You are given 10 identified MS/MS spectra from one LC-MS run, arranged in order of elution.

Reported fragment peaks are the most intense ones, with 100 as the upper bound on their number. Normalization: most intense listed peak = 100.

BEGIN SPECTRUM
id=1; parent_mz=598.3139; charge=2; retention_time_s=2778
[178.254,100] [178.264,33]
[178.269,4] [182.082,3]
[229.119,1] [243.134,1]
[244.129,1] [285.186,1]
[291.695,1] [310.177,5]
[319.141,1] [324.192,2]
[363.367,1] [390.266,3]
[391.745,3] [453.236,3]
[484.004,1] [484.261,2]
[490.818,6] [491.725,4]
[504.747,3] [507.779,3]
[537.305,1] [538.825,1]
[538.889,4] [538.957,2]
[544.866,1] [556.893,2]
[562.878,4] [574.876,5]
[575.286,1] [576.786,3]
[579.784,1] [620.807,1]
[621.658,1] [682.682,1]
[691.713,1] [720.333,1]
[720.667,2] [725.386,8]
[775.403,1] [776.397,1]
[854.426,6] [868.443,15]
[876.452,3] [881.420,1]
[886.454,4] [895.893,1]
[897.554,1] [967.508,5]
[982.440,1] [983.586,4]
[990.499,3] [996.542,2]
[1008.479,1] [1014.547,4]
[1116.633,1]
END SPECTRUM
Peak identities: [(182.082, "y1"), (310.177, "y2"), (537.305, "y4"), (725.386, "y6"), (854.426, "y7"), (967.508, "y8"), (484.261, "y8²⁺"), (229.119, "b2"), (886.454, "b8"), (1014.547, "b9"), (507.779, "b9²⁺"), (324.192, "b3-H2O"), (453.236, "b4-H2O"), (868.443, "b8-H2O"), (996.542, "b9-H2O")]
Plausible peptides:
* EVIESTNLKY (confidence 0.99)
Precursor error: +0.0 ppm | Matched intensity: 23% | Protein: Transformation/transcription domain-associated protein (TRRAP, Q9Y4A5) | Position in protein: 3103-3112

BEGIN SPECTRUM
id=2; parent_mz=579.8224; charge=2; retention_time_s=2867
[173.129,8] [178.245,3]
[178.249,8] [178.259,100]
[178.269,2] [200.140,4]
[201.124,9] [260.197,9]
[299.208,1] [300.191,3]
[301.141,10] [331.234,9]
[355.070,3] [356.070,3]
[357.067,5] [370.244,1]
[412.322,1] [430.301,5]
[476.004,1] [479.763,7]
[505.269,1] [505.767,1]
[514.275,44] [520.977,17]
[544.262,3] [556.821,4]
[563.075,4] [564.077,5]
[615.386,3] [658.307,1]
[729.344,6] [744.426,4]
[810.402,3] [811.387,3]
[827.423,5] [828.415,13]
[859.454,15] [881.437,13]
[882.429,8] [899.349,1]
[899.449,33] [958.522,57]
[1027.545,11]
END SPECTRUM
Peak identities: [(260.197, "y2"), (331.234, "y3"), (430.301, "y4"), (615.386, "y6"), (744.426, "y7"), (859.454, "y8"), (958.522, "y9"), (479.763, "y9²⁺"), (201.124, "b2"), (300.191, "b3"), (544.262, "b5"), (658.307, "b6"), (729.344, "b7"), (828.415, "b8"), (899.449, "b9"), (1027.545, "b10"), (514.275, "b10²⁺"), (810.402, "b8-H2O"), (811.387, "b8-NH3"), (881.437, "b9-H2O"), (882.429, "b9-NH3"), (505.269, "b10-H2O²⁺"), (505.767, "b10-NH3²⁺"), (173.129, "a2"), (200.140, "int. AK"), (299.208, "int. VAK"), (370.244, "int. AVAK")]
Plausible peptides:
* TVVDENAVAKI (confidence 0.99)
Precursor error: +0.9 ppm | Matched intensity: 62%

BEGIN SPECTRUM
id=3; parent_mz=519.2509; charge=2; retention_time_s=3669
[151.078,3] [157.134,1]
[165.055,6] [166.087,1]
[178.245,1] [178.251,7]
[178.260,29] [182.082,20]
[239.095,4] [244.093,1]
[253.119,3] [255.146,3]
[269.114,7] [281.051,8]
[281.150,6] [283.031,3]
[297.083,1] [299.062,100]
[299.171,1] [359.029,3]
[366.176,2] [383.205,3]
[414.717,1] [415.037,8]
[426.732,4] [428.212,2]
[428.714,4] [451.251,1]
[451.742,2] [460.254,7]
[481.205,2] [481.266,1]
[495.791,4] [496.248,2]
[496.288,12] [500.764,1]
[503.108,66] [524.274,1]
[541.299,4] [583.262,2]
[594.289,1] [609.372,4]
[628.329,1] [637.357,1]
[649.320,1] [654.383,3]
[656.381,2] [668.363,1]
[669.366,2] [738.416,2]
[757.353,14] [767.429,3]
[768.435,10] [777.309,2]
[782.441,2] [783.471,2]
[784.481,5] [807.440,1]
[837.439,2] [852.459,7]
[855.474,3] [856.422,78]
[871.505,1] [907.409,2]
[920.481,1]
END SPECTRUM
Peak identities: [(182.082, "y1"), (281.150, "y2"), (807.440, "y6"), (481.205, "b4"), (594.289, "b5"), (757.353, "b6"), (856.422, "b7"), (428.714, "b7²⁺"), (366.176, "int. DIH")]
Plausible peptides:
* DDIHIYVY (confidence 0.98)
Precursor error: +0.7 ppm | Matched intensity: 26% | Protein: Spindlin-4 (SPIN4, Q56A73) | Position in protein: 236-243

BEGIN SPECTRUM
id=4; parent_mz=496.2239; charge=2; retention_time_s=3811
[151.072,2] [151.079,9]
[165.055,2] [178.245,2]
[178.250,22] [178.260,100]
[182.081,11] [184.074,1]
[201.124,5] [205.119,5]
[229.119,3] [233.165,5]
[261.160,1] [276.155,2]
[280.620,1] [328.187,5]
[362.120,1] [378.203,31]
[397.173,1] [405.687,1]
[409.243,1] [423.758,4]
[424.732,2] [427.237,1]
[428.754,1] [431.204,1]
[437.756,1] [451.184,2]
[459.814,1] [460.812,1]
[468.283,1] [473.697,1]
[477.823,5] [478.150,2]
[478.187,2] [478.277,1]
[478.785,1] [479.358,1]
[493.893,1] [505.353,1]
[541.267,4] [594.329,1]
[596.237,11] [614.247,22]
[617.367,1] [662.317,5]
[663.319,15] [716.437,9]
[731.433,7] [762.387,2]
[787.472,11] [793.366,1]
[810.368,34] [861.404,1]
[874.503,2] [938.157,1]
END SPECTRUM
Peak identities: [(182.081, "y1"), (378.203, "y3"), (541.267, "y4"), (451.184, "b4"), (614.247, "b5"), (810.368, "b7"), (596.237, "b5-H2O")]
Plausible peptides:
* SEFSYPVY (confidence 0.90)
Precursor error: -0.2 ppm | Matched intensity: 31% | Protein: RCC1 and BTB domain-containing protein 2 (RCBTB2, O95199) | Position in protein: 434-441

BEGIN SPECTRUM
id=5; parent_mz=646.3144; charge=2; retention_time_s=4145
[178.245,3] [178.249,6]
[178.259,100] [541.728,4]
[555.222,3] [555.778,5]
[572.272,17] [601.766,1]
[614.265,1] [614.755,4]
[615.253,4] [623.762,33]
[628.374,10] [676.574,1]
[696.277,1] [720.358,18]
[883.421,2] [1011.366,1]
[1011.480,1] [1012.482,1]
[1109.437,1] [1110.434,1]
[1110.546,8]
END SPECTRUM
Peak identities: [(572.272, "y4"), (720.358, "b6"), (883.421, "b7"), (1011.480, "b8"), (1110.546, "b9"), (1012.482, "b8+i")]
Plausible peptides:
* EVSQYIYQVY (confidence 0.90)
Precursor error: +0.8 ppm | Matched intensity: 21% | Protein: AP-2 complex subunit beta (AP2B1, P63010) | Position in protein: 922-931

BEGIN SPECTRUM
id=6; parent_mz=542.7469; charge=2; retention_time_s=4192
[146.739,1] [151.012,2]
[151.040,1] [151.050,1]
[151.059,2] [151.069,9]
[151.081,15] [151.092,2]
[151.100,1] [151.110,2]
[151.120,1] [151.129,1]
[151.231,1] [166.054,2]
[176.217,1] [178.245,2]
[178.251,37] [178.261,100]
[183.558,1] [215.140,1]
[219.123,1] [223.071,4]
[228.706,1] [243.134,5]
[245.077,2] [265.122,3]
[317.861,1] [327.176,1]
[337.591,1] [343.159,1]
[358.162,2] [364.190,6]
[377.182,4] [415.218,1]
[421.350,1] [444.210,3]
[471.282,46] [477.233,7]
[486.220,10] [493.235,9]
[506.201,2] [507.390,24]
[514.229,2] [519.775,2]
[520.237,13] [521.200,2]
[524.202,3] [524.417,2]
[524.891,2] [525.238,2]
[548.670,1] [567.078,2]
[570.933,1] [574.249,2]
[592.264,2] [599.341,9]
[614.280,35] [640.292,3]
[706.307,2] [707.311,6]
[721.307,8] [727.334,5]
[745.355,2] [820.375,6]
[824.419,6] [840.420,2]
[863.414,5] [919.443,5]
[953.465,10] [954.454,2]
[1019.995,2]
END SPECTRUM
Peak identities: [(166.054, "y1"), (265.122, "y2"), (364.190, "y3"), (493.235, "y4"), (727.334, "y6"), (840.420, "y7"), (245.077, "b2"), (358.162, "b3"), (592.264, "b5"), (721.307, "b6"), (820.375, "b7"), (919.443, "b8"), (574.249, "b5-H2O")]
Plausible peptides:
* DEISFEVVM(ox) (confidence 0.90)
Precursor error: -0.2 ppm | Matched intensity: 12% | Protein: Multifunctional protein CAD (CAD, P27708) | Position in protein: 992-1000
Probably mixed in: DELQQPLEL, 2+, precursor 542.78. Ions: y4 471.282, b4 486.220, y5 599.341, b5 614.280, b7 824.419, b8 953.465

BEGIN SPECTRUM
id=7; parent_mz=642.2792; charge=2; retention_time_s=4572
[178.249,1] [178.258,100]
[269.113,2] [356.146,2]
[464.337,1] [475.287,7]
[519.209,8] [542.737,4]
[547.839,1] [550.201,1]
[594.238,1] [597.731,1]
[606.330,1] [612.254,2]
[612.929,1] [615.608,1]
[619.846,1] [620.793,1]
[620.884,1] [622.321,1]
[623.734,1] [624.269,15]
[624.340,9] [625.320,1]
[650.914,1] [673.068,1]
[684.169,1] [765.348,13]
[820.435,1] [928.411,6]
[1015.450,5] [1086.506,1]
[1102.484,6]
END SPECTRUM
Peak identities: [(269.113, "y2"), (356.146, "y3"), (519.209, "y4"), (765.348, "b6"), (928.411, "b7"), (1015.450, "b8"), (1102.484, "b9")]
Plausible peptides:
* M(ox)LIDFEYSSY (confidence 0.90)
Precursor error: +0.8 ppm | Matched intensity: 21% | Protein: Choline kinase alpha (CHKA, P35790) | Position in protein: 327-336

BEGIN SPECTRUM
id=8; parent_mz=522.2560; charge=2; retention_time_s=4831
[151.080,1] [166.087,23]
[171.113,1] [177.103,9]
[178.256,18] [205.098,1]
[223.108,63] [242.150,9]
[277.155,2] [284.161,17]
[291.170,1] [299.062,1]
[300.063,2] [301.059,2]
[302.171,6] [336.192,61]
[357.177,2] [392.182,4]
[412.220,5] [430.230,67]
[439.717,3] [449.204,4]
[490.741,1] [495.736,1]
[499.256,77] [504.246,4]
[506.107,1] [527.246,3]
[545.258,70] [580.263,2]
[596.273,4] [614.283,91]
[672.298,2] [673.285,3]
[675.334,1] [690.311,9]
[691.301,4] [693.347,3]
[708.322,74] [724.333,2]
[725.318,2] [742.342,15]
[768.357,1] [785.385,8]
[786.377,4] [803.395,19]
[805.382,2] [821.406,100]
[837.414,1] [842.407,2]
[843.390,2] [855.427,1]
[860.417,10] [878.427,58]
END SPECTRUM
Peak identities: [(166.087, "y1"), (223.108, "y2"), (336.192, "y3"), (499.256, "y4"), (614.283, "y5"), (742.342, "y6"), (855.427, "y7"), (302.171, "b3"), (430.230, "b4"), (545.258, "b5"), (708.322, "b6"), (821.406, "b7"), (878.427, "b8"), (205.098, "y2-H2O"), (596.273, "y5-H2O"), (724.333, "y6-H2O"), (725.318, "y6-NH3"), (837.414, "y7-H2O"), (284.161, "b3-H2O"), (412.220, "b4-H2O"), (527.246, "b5-H2O"), (690.311, "b6-H2O"), (691.301, "b6-NH3"), (803.395, "b7-H2O"), (860.417, "b8-H2O"), (171.113, "int. LG"), (242.150, "int. IQ"), (277.155, "int. YL"), (357.177, "int. IQD"), (392.182, "int. DYL"), (449.204, "int. DYLG")]
Plausible peptides:
* STIQDYLGF (confidence 0.99)
Precursor error: +0.3 ppm | Matched intensity: 91% | Protein: Aryl hydrocarbon receptor (AHR, P35869) | Position in protein: 140-148

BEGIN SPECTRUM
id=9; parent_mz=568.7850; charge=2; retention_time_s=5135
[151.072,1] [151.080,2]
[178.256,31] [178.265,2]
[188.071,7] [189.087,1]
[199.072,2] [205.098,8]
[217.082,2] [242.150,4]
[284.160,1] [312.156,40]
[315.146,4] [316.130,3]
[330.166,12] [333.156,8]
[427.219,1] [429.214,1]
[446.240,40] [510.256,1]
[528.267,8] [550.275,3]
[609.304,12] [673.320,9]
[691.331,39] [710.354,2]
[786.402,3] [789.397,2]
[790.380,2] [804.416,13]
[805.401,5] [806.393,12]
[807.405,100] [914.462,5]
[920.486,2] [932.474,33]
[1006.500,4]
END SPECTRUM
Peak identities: [(205.098, "y1"), (333.156, "y2"), (446.240, "y3"), (609.304, "y4"), (710.354, "y5"), (807.405, "y6"), (920.486, "y7"), (217.082, "b2"), (330.166, "b3"), (427.219, "b4"), (528.267, "b5"), (691.331, "b6"), (804.416, "b7"), (932.474, "b8"), (315.146, "y2-H2O"), (316.130, "y2-NH3"), (429.214, "y3-NH3"), (789.397, "y6-H2O"), (790.380, "y6-NH3"), (199.072, "b2-H2O"), (312.156, "b3-H2O"), (510.256, "b5-H2O"), (673.320, "b6-H2O"), (786.402, "b7-H2O"), (914.462, "b8-H2O"), (189.087, "a2"), (242.150, "int. LQ")]
Plausible peptides:
* DTIPTYLQW (confidence 0.99)
Precursor error: +0.4 ppm | Matched intensity: 84% | Protein: ATP-binding cassette sub-family G member 1 (ABCG1, P45844) | Position in protein: 587-595

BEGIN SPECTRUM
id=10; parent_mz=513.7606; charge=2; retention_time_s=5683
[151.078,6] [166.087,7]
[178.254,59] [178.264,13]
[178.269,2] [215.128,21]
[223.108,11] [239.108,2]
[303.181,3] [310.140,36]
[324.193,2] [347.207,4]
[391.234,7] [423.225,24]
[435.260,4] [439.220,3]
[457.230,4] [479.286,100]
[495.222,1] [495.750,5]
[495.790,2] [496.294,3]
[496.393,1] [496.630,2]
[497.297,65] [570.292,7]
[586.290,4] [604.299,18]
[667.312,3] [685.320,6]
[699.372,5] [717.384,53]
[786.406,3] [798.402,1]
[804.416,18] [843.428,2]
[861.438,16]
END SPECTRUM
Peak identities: [(166.087, "y1"), (223.108, "y2"), (310.140, "y3"), (423.225, "y4"), (570.292, "y5"), (685.320, "y6"), (798.402, "y7"), (457.230, "b4"), (604.299, "b5"), (717.384, "b6"), (804.416, "b7"), (861.438, "b8"), (667.312, "y6-H2O"), (324.193, "b3-H2O"), (439.220, "b4-H2O"), (586.290, "b5-H2O"), (699.372, "b6-H2O"), (786.406, "b7-H2O"), (843.428, "b8-H2O")]
Plausible peptides:
* EVIDFLSGF (confidence 0.98)
Precursor error: -0.3 ppm | Matched intensity: 43% | Protein: Granule associated Rac and RHOG effector protein 1 (GARRE1, O15063) | Position in protein: 648-656

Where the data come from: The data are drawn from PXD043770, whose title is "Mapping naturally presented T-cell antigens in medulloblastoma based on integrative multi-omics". Source organism: Homo sapiens. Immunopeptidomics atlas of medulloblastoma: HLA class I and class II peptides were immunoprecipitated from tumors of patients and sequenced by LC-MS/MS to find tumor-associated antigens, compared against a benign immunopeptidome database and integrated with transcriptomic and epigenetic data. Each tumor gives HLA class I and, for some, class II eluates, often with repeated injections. Conditions of this sample: material: brain tumor tissue; clinical group: medulloblastoma; extract: HLA class I immunoprecipitation (W6/32). Prep note: protease digestion skipped. Spectra were acquired by CID fragmentation; the instrument was Orbitrap Fusion Lumos.